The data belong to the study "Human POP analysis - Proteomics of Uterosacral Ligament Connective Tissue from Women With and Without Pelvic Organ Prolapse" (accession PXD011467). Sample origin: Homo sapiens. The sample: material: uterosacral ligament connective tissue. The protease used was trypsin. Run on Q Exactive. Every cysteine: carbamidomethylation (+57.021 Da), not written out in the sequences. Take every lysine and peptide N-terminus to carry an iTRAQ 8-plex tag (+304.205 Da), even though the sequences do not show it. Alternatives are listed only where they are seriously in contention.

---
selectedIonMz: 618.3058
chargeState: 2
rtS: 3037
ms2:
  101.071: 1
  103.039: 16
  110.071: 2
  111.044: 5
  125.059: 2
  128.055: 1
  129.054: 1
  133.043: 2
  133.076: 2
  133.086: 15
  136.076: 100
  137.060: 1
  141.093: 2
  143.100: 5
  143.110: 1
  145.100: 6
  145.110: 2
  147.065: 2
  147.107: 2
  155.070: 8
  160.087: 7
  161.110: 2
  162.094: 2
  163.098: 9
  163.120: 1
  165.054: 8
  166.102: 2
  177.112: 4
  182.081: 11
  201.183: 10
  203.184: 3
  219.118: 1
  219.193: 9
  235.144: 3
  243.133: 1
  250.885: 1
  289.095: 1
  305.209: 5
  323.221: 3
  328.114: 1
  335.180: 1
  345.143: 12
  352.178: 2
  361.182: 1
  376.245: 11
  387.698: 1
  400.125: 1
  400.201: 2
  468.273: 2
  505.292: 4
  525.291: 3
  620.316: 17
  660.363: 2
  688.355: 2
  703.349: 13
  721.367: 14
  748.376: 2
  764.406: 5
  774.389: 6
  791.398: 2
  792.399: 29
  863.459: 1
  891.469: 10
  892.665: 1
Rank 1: AEDTAVYY (99%)
Mods: only the fixed ones
Formula: C49[13C]7H82N11[15N]O19
Theoretical neutral mass: 1234.6024 Da
Backbone bonds with an ion: 7 of 7
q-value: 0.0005
Precursor neutral mass: 1234.597 Da
Residues the ladder does not order: none
Interpreted peaks: [(182.08, "y1"), (345.14, "y2"), (376.25, "b1"), (505.29, "b2"), (620.32, "b3"), (721.37, "b4"), (792.40, "b5"), (891.47, "b6"), (703.35, "b4-18"), (774.39, "b5-18"), (764.41, "a5"), (136.08, "immonium Y"), (305.21, "cleaved tag")]